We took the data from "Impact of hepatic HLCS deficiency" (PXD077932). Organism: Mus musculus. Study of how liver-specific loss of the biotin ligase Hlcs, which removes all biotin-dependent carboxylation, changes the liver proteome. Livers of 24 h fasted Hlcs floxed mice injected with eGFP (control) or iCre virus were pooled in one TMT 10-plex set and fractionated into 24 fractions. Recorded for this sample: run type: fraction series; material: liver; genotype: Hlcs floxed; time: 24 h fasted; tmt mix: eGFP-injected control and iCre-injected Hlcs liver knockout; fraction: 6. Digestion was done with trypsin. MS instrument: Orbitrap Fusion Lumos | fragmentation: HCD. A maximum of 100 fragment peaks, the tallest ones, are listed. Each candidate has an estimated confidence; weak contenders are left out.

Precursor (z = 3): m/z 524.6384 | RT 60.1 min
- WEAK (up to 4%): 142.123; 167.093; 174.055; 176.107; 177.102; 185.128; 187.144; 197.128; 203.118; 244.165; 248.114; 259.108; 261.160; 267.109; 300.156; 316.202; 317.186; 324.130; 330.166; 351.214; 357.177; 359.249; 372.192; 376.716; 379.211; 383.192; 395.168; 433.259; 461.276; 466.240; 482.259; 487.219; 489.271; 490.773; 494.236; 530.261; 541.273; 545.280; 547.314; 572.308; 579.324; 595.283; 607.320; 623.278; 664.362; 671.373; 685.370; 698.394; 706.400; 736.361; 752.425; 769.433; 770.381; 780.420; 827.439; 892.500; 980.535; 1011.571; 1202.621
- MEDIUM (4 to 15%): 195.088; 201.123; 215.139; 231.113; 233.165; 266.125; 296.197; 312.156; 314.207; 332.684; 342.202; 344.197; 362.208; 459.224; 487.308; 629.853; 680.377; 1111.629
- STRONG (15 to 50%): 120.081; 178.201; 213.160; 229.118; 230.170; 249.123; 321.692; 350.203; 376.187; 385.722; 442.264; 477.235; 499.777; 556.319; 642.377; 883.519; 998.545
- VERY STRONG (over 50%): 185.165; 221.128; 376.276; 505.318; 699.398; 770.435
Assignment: VITFIDLAGHEK[+229.1629] - 99%
Modified residues: a TMT 6/10/11-plex tag on K12 | Intensity explained: 89% | Cleavages seen: 10 of 11 | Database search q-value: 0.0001 | Protein: GTP-binding protein 1 (Gtpbp1, O08582) | Taxon: Mus musculus | Measured neutral mass: 1570.893 Da | Order not shown by the fragments: V1-I2
Labelled peaks: 120.081 is immonium F, 167.093 is internal GH-CO, 185.128 is internal LA, 185.165 is a2, 187.144 is internal IT-CO, 195.088 is internal GH, 197.128 is internal IT-H2O, 201.123 is internal ID-CO, 213.160 is b2, 215.139 is internal IT, 221.128 is internal TF-CO, 229.118 is internal ID, 230.170 is cleaved tag, 231.113 is internal TF-H2O, 233.165 is internal FI-CO, 249.123 is internal TF, 261.160 is internal FI, 266.125 is internal AGH, 267.109 is internal HE, 296.197 is b3-H2O, 300.156 is internal DLA, 314.207 is b3, 321.692 is y3++, 324.130 is internal GHE, 342.202 is internal IDL, 344.197 is internal ITF-H2O, 350.203 is y4++, 357.177 is internal DLAG, 359.249 is y1-NH3, 362.208 is internal ITF, 376.187 is internal FID, 376.276 is y1, 376.716 is y5-H2O++, 379.211 is internal LAGH, 385.722 is y5++, 395.168 is internal AGHE, 433.259 is y6-H2O++, 442.264 is y6++, 461.276 is b4, 477.235 is internal TFID, 487.308 is y2-H2O, 489.271 is internal FIDL, 490.773 is y7-H2O++, 499.777 is y7++, 505.318 is y2, 547.314 is y8-H2O++, 556.319 is y8++, 629.853 is y9++, 642.377 is y3, 671.373 is b6-H2O, 680.377 is y10++, 699.398 is y4, 752.425 is y5-H2O, 770.435 is y5, 883.519 is y6, 980.535 is y7-H2O, 998.545 is y7, 1111.629 is y8